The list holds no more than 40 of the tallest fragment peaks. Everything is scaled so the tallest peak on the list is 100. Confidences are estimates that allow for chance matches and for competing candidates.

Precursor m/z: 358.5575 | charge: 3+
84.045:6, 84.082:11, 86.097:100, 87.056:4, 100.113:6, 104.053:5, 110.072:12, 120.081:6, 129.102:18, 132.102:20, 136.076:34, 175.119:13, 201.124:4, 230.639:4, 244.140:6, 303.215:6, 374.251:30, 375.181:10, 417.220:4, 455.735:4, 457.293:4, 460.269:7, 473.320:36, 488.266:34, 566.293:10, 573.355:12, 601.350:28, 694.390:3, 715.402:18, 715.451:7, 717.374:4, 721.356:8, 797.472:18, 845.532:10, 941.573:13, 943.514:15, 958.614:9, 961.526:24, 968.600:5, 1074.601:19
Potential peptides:
1) SRMLLVAKR: 0.99
Mods: none | Elemental formula: C46H88N16O11S | Calculated monoisotopic mass: 1072.6539 Da | Precursor error: -3.0 ppm | Intensity explained: 51% | Bonds covered: 7 of 8 | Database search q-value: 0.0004 | Protein: Pleckstrin homology domain-containing family G member 2 (PLEKHG2, Q9H7P9) | Protein positions: 341-349 | Protein's organism: Homo sapiens | Measured neutral mass: 1072.651 Da
Annotation: K-NH3 immonium = 84.082, L/I immonium = 86.097, M immonium = 104.053, y_1 = 175.119, b_2 = 244.140, y_2 = 303.215, y_3 = 374.251, b_3 = 375.181, a_4 = 460.269, y_4 = 473.320, b_4 = 488.266, a_5 = 573.355, b_5 = 601.350

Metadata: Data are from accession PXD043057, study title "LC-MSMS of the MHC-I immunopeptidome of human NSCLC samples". Sample species: Homo sapiens. Experimental condition: material: lung tumor tissue; clinical group: non-small cell lung carcinoma; extract: MHC class I immunoprecipitation (W6/32), eluted peptides. Sample preparation did not include digestion with a protease. Data were collected on orbitrap.